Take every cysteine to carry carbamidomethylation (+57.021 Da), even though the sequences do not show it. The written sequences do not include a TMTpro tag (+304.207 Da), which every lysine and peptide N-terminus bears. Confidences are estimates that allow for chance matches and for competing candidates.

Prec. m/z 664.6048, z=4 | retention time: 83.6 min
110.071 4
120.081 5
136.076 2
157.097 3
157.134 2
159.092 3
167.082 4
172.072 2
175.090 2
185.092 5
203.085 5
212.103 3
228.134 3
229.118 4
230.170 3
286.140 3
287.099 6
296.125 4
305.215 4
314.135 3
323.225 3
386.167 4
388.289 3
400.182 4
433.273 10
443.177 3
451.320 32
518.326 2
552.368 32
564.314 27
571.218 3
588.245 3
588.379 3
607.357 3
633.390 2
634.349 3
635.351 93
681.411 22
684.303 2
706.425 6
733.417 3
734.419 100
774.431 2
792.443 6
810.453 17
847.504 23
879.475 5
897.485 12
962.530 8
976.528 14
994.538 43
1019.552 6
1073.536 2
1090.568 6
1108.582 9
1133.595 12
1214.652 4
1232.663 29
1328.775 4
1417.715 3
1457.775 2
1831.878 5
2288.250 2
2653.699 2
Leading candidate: GAMAVIDGNVMAINPSEETK (very strong, 99%)
PTMs: only the fixed ones | Precursor mass error: -0.1 ppm | Intensity explained: 89% | Bonds covered: 16 of 19 | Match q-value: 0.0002 | Measured neutral mass: 2654.390 Da
Peak assignments: 451.320: y1 +K, 552.368: y2 +T, 681.411: y3 +E, 810.453: y4 +E, 897.485: y5 +S, 994.538: y6 +P, 1108.582: y7 +N, 433.273: b2 +GA, 564.314: b3 +M, 635.351: b4 +A, 734.419: b5 +V, 847.504: b6 +I, 962.530: b7 +D, 1019.552: b8 +G, 1133.595: b9 +N, 1232.663: b10 +V, 792.443: y4-H2O, 879.475: y5-H2O, 976.528: y6-H2O, 1090.568: y7-H2O, 1214.652: b10-H2O, 1417.715: b12-NH3, 607.357: a4, 706.425: a5, 157.097: int. PS-CO, 167.082: int. PS-H2O, 172.072: int. GN, 175.090: int. AM-CO, 185.092: int. PS, 203.085: int. AM, 212.103: int. NP, 228.134: int. IN, 229.118: int. ID, 286.140: int. IDG, 287.099: int. DGN, 296.125: int. PSE-H2O, 314.135: int. PSE, 386.167: int. DGNV, 400.182: int. IDGN, 443.177: int. PSEE, 305.215: cleaved tag

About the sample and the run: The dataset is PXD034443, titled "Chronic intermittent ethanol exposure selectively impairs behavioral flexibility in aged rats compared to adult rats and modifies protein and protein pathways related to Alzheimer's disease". Source species: Rattus norvegicus. Experimental condition: material: hippocampus; time: aged (70 weeks old at start); tmt mix: ethanol gavage and water gavage rats; fraction: 1. Cleaved with trypsin. The instrument was Q Exactive HF.